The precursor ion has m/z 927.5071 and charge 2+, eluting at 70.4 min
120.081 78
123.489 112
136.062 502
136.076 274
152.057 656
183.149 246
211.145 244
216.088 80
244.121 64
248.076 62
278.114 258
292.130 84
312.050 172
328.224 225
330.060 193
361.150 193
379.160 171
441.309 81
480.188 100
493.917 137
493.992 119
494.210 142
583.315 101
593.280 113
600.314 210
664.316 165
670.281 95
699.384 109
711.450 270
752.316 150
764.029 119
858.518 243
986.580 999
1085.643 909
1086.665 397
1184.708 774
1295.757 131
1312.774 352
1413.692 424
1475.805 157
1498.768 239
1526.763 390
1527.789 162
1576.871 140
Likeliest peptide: YNTYQVVQFNRLPLV - 0.99
Modifications: none; Molecular formula: C87H132N22O23; Monoisotopic mass: 1852.9836 Da; Precursor mass error: +8.7 ppm; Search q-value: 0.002; From protein: Ragulator complex protein LAMTOR3 (LAMTOR3, Q9UHA4); Location: 75-89; Order not shown by the fragments: Y1-N2, N10-R11, P13-V15
Ion assignments:
- y8, 986.58
- y9, 1085.64
- y10, 1184.71
- b11, 1413.69
- b12, 1526.76
- y11, 1312.77
- Y immonium, 136.08
- y6, 711.45
- b2, 278.11
- int(LP-28), 183.15
- int(LP), 211.15
- y7, 858.52
- a12, 1498.77
- y3, 328.22
- b3-18, 361.15
- b3, 379.16
- b6-17, 752.32
- y13, 1576.87
- y11-17, 1295.76
- b5, 670.28
- int(YQ), 292.13
- y4, 441.31
- F immonium, 120.08

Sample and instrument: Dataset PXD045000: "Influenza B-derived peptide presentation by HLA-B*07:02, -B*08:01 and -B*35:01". The analysed material came from Homo sapiens. Conditions of this sample: strain: C1R.B*35:01; material: B-lymphoblastoid cells; genotype: transfected with HLA-B*35:01; treatment: uninfected; extract: HLA class I peptides immunopurified with W6/32 antibody; fraction: pool 1. Proteolytic digestion was not part of the sample preparation. The mass spectrometer was Q Exactive.